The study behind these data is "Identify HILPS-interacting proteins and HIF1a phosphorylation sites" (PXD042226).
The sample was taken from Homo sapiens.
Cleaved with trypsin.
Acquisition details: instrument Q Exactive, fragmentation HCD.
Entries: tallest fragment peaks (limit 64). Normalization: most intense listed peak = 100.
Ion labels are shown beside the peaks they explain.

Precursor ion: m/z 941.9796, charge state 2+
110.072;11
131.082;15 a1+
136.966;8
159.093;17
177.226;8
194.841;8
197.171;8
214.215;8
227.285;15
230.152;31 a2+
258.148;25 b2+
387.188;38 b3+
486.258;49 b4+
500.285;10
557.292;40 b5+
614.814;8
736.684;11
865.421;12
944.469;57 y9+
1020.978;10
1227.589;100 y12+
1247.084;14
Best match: (cam)-TVEVAVPADPANLDSEAK
Match probability: 0.40
Precursor neutral mass: 1881.945 Da